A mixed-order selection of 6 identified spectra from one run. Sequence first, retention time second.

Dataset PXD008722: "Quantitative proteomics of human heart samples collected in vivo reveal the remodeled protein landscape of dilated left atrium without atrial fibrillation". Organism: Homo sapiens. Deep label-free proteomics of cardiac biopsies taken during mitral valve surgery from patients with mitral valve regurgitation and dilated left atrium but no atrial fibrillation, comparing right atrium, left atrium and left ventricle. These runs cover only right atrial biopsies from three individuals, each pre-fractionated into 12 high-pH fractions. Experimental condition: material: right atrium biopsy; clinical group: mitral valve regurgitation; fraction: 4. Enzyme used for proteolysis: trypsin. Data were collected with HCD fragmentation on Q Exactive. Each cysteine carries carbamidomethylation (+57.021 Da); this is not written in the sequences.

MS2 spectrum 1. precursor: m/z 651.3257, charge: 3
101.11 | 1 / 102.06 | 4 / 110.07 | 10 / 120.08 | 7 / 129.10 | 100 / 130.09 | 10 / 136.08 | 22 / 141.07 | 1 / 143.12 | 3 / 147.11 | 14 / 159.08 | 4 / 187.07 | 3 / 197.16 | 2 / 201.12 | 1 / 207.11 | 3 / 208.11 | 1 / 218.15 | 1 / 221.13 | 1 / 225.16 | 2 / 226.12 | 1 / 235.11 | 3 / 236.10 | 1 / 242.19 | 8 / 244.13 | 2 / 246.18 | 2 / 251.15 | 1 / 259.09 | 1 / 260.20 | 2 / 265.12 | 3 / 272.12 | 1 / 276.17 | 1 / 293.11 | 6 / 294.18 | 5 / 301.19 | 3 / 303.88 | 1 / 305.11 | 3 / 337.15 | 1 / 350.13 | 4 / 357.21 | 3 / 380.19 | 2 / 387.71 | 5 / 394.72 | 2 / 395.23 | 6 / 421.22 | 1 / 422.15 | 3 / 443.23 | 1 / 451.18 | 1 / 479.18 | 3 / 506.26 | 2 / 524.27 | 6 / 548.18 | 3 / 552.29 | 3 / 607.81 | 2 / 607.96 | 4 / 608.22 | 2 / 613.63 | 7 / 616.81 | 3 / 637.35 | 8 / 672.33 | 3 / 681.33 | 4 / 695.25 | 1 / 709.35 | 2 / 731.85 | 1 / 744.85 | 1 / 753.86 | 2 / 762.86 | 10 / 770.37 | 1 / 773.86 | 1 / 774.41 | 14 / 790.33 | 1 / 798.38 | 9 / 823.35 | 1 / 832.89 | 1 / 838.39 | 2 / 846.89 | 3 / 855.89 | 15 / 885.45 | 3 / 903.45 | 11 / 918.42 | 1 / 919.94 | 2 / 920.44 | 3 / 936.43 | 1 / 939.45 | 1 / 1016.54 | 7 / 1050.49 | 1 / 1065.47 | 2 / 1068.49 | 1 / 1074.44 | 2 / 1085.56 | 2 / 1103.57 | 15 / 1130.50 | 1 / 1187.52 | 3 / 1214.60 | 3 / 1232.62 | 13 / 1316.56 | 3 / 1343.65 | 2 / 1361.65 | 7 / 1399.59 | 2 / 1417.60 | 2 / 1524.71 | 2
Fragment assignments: 147.11 [y1], 294.18 [y2], 395.23 [y3], 524.27 [y4], 637.35 [y5], 774.41 [y6], 387.71 [y6++], 903.45 [y7], 1016.54 [y8], 1103.57 [y9], 552.29 [y9++], 1232.62 [y10], 616.81 [y10++], 1361.65 [y11], 681.33 [y11++], 1524.71 [y12], 762.86 [y12++], 798.38 [y13++], 855.89 [y14++], 919.94 [y15++], 613.63 [y15+++], 242.19 [b2], 357.21 [b3], 936.43 [b8], 129.10 [y1-H2O], 130.09 [y1-NH3], 276.17 [y2-H2O], 506.26 [y4-H2O], 885.45 [y7-H2O], 443.23 [y7-H2O++], 1085.56 [y9-H2O], 1214.60 [y10-H2O], 607.81 [y10-H2O++], 1343.65 [y11-H2O], 672.33 [y11-H2O++], 753.86 [y12-H2O++], 846.89 [y14-H2O++], 225.16 [b2-NH3], 918.42 [b8-H2O], 770.37 [b13-H2O++], 159.08 [int. N[Deamidated]A-CO], 187.07 [int. N[Deamidated]A], 201.12 [int. SL], 207.11 [int. AY-CO], 235.11 [int. AY], 244.13 [int. KN[Deamidated]], 251.15 [int. HL], 259.09 [int. EE], 265.12 [int. YE-CO], 293.11 [int. YE], 350.13 [int. N[Deamidated]AY], 380.19 [int. LEH], 422.15 [int. YEE], 479.18 [int. N[Deamidated]AYE], 101.11 [imm(K)], 102.06 [imm(E)], 110.07 [imm(H)], 120.08 [imm(F)], 136.08 [imm(Y)], 920.44 [y15++ iso1]
Sequence: LKN[Deamidated]AYEESLEHLETFK
Estimated confidence: almost certain, 99%
RT (min): 47.4

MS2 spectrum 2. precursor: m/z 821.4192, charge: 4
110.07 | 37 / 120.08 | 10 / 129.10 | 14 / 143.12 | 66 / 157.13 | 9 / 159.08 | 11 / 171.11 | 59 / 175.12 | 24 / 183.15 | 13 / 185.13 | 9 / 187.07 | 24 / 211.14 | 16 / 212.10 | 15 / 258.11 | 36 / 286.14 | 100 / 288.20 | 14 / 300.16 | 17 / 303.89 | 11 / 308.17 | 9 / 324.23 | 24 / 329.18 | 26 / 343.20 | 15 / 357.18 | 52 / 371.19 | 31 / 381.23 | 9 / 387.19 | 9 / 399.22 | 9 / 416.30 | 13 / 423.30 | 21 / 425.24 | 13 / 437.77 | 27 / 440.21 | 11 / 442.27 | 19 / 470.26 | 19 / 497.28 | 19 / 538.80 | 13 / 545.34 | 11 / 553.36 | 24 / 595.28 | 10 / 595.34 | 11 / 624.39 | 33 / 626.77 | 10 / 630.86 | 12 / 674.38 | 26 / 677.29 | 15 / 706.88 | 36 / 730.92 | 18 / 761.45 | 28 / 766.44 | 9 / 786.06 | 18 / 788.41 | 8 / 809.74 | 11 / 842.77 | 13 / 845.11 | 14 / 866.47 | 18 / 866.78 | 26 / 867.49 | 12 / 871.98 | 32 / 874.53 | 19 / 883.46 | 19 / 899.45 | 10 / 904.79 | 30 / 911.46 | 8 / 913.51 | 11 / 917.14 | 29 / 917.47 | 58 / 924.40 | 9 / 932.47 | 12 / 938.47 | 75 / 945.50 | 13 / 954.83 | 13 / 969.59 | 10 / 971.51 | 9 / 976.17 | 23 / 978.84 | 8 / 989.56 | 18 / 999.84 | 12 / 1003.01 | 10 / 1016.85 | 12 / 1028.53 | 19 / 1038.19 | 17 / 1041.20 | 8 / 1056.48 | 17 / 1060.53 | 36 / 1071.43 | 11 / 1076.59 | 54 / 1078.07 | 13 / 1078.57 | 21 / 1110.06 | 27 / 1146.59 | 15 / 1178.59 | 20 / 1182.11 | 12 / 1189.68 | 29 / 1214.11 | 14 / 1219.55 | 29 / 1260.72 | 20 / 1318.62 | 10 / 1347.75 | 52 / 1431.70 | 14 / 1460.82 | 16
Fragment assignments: 175.12 [y1], 288.20 [y2], 416.30 [y3], 553.36 [y4], 624.39 [y5], 761.45 [y6], 381.23 [y6++], 874.53 [y7], 437.77 [y7++], 989.56 [y8], 1076.59 [y9], 538.80 [y9++], 1189.68 [y10], 595.34 [y10++], 1260.72 [y11], 630.86 [y11++], 1347.75 [y12], 674.38 [y12++], 1460.82 [y13], 730.92 [y13++], 766.44 [y14++], 871.98 [y16++], 945.50 [y17++], 1003.01 [y18++], 1060.53 [y19++], 1110.06 [y20++], 1178.59 [y21++], 786.06 [y21+++], 1214.11 [y22++], 809.74 [y22+++], 842.77 [y23+++], 904.79 [y25+++], 938.47 [y26+++], 976.17 [y27+++], 999.84 [y28+++], 1038.19 [y29+++], 171.11 [b2], 286.14 [b3], 357.18 [b4], 470.26 [b5], 913.51 [y17-CH4SO++], 1028.53 [y19-CH4SO++], 1078.07 [y20-CH4SO++], 1146.59 [y21-CH4SO++], 1182.11 [y22-CH4SO++], 143.12 [a2], 329.18 [a4], 442.27 [a5], 157.13 [int. AL-CO], 159.08 [int. SA], 185.13 [int. AL], 187.07 [int. AD], 212.10 [int. PN], 258.11 [int. ADA], 300.16 [int. DAL], 308.17 [int. VAH], 343.20 [int. ALSA], 371.19 [int. ADAL], 387.19 [int. TN[Deamidated]AV], 110.07 [imm(H)], 1078.57 [y20-CH4SO++ iso1]
Sequence: VADALTN[Deamidated]AVAHVDDM[Oxidation]PNALSALSDLHAHKLR
Estimated confidence: highly likely, 90%
RT (min): 50.0

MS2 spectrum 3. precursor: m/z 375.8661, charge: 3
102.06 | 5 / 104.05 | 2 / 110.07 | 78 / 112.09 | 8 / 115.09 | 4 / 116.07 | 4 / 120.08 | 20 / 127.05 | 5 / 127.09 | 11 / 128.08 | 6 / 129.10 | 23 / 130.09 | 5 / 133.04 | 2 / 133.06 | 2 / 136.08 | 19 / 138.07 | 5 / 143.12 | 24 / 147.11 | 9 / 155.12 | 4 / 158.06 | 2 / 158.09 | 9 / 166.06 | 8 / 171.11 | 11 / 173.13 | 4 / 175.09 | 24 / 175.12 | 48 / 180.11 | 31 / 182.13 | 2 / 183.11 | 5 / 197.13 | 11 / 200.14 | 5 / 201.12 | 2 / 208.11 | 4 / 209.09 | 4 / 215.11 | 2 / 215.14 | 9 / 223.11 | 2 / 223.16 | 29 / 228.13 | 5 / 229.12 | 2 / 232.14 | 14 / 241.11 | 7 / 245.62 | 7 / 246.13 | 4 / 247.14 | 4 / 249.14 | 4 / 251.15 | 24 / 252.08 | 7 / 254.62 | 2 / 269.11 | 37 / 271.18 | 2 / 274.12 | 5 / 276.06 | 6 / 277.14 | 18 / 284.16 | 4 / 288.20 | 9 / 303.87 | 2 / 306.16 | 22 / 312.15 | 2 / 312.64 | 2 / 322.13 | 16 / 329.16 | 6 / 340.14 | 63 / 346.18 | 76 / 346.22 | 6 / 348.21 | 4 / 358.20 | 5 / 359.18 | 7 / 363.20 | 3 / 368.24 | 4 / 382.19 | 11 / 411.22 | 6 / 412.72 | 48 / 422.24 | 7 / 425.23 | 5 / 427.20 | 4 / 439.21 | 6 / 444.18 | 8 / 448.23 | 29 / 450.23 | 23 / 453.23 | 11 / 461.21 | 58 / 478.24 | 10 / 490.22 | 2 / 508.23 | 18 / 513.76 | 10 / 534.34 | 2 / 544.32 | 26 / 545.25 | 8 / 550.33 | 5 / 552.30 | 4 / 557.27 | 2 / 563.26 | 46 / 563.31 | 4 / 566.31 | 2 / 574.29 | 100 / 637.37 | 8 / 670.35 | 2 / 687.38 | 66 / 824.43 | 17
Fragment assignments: 175.12 [y1], 232.14 [y2], 346.18 [y3], 461.21 [y4], 574.29 [y5], 687.38 [y6], 824.43 [y7], 412.72 [y7++], 478.24 [y8++], 513.76 [y9++], 171.11 [b2], 439.21 [b4], 552.30 [b5], 158.09 [y1-NH3], 215.11 [y2-NH3], 329.16 [y3-NH3], 444.18 [y4-NH3], 557.27 [y5-NH3], 670.35 [y6-NH3], 382.19 [b7-NH3++], 143.12 [a2], 411.22 [a4], 201.12 [int. LN[Deamidated]-CO], 223.16 [int. HI-CO], 229.12 [int. LN[Deamidated]], 241.11 [int. MH-CO], 251.15 [int. HI], 269.11 [int. MH], 340.14 [int. AMH], 453.23 [int. AMHI], 104.05 [imm(M)], 110.07 [imm(H)], 112.09 [imm(R-NH3)]
Sequence: VAMHILN[Deamidated]NGR
Estimated confidence: almost certain, 98%
RT (min): 25.4

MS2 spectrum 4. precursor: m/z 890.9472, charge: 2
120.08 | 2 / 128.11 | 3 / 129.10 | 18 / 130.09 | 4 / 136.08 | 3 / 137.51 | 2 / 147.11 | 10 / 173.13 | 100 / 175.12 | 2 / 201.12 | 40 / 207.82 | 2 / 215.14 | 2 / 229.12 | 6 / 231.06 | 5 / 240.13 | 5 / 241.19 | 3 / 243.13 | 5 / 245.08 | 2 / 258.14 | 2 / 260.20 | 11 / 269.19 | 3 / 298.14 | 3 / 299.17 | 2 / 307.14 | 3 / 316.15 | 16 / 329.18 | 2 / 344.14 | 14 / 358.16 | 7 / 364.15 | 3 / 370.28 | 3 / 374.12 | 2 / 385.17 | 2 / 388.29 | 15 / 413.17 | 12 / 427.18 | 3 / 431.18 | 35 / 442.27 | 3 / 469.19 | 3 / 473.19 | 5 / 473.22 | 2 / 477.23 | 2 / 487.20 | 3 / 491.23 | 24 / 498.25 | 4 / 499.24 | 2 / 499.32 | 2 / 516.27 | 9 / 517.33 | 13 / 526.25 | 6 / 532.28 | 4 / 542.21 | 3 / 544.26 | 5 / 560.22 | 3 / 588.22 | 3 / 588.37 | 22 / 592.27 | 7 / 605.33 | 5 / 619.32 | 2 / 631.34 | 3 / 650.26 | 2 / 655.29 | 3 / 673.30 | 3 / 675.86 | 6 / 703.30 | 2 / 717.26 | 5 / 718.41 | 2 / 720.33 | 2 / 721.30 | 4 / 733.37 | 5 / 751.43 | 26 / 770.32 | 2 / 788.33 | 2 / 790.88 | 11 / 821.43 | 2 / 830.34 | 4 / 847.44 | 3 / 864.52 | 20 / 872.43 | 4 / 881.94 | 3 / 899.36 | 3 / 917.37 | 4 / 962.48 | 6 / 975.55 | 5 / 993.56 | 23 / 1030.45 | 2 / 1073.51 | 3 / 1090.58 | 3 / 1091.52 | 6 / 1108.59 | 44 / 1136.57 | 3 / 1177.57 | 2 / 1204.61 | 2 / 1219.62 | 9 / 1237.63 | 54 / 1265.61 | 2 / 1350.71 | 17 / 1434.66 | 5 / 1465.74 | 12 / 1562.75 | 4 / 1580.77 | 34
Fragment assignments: 147.11 [y1], 260.20 [y2], 388.29 [y3], 517.33 [y4], 588.37 [y5], 751.43 [y6], 864.52 [y7], 993.56 [y8], 1108.59 [y9], 1237.63 [y10], 619.32 [y10++], 1350.71 [y11], 675.86 [y11++], 1465.74 [y12], 733.37 [y12++], 1580.77 [y13], 790.88 [y13++], 201.12 [b2], 316.15 [b3], 431.18 [b4], 544.26 [b5], 673.30 [b6], 788.33 [b7], 917.37 [b8], 1030.45 [b9], 129.10 [y1-H2O], 130.09 [y1-NH3], 370.28 [y3-H2O], 499.32 [y4-H2O], 975.55 [y8-H2O], 1090.58 [y9-H2O], 1219.62 [y10-H2O], 1562.75 [y13-H2O], 298.14 [b3-H2O], 413.17 [b4-H2O], 526.25 [b5-H2O], 655.29 [b6-H2O], 770.32 [b7-H2O], 899.36 [b8-H2O], 173.13 [a2], 516.27 [a5], 881.94 [prec-H2O++], 215.14 [int. LE-CO], 229.12 [int. ID], 231.06 [int. DD], 243.13 [int. LE], 245.08 [int. ED], 258.14 [int. Q[Deamidated]K], 329.18 [int. AQ[Deamidated]K], 344.14 [int. IDD], 358.16 [int. DLE], 364.15 [int. YAQ[Deamidated]], 374.12 [int. EDE], 442.27 [int. AQ[Deamidated]KL], 473.19 [int. DDLE], 477.23 [int. ELYA], 487.20 [int. LEDE], 136.08 [imm(Y)]
Sequence: SIDDLEDELYAQ[Deamidated]KLK
Estimated confidence: almost certain, 99%
RT (min): 51.0

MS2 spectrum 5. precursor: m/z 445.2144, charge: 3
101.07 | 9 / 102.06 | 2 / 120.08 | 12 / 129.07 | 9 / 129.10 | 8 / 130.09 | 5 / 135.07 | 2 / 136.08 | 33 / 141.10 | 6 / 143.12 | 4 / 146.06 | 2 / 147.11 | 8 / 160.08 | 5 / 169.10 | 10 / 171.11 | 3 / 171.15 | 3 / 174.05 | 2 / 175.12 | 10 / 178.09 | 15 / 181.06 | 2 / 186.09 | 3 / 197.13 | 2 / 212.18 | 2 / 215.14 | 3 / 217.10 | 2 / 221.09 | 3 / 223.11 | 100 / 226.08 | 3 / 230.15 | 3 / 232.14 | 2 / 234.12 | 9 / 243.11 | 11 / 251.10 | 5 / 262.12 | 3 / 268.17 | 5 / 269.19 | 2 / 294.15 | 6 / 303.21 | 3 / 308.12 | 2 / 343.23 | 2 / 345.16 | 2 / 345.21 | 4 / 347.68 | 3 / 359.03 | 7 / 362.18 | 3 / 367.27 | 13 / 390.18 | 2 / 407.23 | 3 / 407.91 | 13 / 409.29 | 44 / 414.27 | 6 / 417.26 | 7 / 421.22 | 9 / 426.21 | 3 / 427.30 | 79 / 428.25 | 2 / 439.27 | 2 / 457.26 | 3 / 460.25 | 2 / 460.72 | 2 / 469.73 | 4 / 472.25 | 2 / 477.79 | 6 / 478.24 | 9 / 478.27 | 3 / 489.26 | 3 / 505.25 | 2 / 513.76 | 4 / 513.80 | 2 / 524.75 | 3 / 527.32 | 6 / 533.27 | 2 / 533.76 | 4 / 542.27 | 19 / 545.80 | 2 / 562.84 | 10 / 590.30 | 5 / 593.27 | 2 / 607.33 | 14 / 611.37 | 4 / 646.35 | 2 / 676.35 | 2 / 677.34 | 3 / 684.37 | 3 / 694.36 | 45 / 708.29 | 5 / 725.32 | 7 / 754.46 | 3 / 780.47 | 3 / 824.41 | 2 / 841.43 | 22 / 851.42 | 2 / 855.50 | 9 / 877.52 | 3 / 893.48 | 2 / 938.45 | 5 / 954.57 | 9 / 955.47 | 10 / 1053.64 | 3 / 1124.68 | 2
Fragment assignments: 175.12 [y1], 303.21 [y2], 417.26 [y3], 607.33 [y4], 694.36 [y5], 347.68 [y5++], 841.43 [y6], 421.22 [y6++], 955.47 [y7], 478.24 [y7++], 513.76 [y8++], 542.27 [y9++], 251.10 [b2], 308.12 [b3], 590.30 [y4-NH3], 676.35 [y5-H2O], 677.34 [y5-NH3], 824.41 [y6-NH3], 938.45 [y7-NH3], 469.73 [y7-NH3++], 505.25 [y8-NH3++], 533.27 [y9-H2O++], 533.76 [y9-NH3++], 223.11 [a2], 101.07 [int. GA-CO], 129.07 [int. GA], 186.09 [int. AN], 221.09 [int. YG], 234.12 [int. NF-CO], 243.11 [int. GAN], 262.12 [int. NF], 390.18 [int. GANF], 120.08 [imm(F)], 136.08 [imm(Y)]
Sequence: SYGANFSW[Trp->Kynurenin]NKR
Estimated confidence: highly likely, 90%
RT (min): 25.7

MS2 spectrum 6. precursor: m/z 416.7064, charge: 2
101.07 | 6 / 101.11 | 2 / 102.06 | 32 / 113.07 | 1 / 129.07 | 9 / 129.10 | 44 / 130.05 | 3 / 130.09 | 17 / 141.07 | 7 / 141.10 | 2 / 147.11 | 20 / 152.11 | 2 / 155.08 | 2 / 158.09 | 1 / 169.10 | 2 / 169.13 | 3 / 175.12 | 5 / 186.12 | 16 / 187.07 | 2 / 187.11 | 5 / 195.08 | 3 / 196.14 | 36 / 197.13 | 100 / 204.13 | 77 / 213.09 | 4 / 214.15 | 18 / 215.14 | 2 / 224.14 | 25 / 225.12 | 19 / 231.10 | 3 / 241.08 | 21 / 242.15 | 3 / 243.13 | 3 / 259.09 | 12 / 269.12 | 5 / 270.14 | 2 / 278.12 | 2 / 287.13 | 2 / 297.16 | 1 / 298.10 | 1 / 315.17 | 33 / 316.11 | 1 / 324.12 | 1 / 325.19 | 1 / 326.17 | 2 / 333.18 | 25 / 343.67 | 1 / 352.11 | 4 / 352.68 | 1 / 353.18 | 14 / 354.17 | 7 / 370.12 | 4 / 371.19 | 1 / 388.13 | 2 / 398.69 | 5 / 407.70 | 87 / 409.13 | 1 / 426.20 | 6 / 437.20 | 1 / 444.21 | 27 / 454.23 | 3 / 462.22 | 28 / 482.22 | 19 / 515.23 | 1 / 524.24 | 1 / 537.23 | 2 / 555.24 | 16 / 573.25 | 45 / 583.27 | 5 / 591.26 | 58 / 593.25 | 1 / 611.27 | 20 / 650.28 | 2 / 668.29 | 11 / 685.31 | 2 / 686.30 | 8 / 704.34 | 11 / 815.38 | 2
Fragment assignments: 147.11 [y1], 204.13 [y2], 333.18 [y3], 462.22 [y4], 591.26 [y5], 704.34 [y6], 352.68 [y6++], 242.15 [b2], 371.19 [b3], 686.30 [b6], 129.10 [y1-H2O], 130.09 [y1-NH3], 186.12 [y2-H2O], 187.11 [y2-NH3], 315.17 [y3-H2O], 444.21 [y4-H2O], 573.25 [y5-H2O], 287.13 [y5-H2O++], 343.67 [y6-H2O++], 224.14 [b2-H2O], 225.12 [b2-NH3], 353.18 [b3-H2O], 354.17 [b3-NH3], 482.22 [b4-H2O], 611.27 [b5-H2O], 668.29 [b6-H2O], 101.07 [a1], 214.15 [a2], 407.70 [prec-H2O++], 187.07 [int. EG], 215.14 [int. LE-CO], 231.10 [int. EE-CO], 241.08 [int. EE-H2O], 243.13 [int. LE], 259.09 [int. EE], 298.10 [int. EEG-H2O], 316.11 [int. EEG], 370.12 [int. EEE-H2O], 388.13 [int. EEE], 101.11 [imm(K)], 102.06 [imm(E)]
Sequence: QLEEEGK
Estimated confidence: highly likely, 90%
RT (min): 6.4